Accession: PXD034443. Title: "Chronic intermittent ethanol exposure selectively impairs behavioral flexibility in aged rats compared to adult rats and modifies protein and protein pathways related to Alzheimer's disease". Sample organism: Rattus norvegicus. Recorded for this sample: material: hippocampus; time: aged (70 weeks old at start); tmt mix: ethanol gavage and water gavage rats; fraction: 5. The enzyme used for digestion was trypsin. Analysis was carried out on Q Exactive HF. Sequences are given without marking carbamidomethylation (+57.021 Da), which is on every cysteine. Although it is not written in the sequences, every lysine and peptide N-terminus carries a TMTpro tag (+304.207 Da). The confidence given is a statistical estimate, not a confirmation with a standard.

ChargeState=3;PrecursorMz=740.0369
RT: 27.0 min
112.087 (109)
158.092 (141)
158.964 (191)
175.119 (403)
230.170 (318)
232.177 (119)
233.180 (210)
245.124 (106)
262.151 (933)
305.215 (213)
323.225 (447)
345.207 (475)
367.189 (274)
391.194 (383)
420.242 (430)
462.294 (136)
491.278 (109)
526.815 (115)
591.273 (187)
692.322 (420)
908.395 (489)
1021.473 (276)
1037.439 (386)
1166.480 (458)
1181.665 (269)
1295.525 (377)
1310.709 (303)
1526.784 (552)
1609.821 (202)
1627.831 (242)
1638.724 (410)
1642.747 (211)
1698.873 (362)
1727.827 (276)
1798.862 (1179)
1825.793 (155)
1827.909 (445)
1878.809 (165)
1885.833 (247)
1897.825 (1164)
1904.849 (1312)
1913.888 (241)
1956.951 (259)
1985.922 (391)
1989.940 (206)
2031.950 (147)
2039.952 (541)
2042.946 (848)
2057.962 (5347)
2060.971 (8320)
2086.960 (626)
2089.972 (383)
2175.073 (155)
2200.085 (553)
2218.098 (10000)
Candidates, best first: {"DAKEEESETAEESR": 0.99}
Chemical formula: C78[13C]14H150N20[15N]4O38
Monoisotopic mass: 2217.0894 Da
Precursor error: -0.2 ppm
Intensity explained: 45%
Cleavages seen: 12 of 13
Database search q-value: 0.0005
Precursor neutral mass: 2217.089 Da
Annotation: 175.12 (y1) | 262.15 (y2) | 391.19 (y3) | 591.27 (y5) | 692.32 (y6) | 908.40 (y8) | 1037.44 (y9) | 1166.48 (y10) | 1295.53 (y11) | 1727.83 (y12) | 1798.86 (y13) | 420.24 (b1) | 491.28 (b2) | 462.29 (b3^2) | 526.82 (b4^2) | 1181.67 (b5) | 1310.71 (b6) | 1526.78 (b8) | 1627.83 (b9) | 1698.87 (b10) | 1827.91 (b11) | 1956.95 (b12) | 158.09 (y1-NH3) | 245.12 (y2-NH3) | 1609.82 (b9-H2O) | 2218.10 (precursor) | 112.09 (immonium R-NH3) | 305.22 (cleaved tag)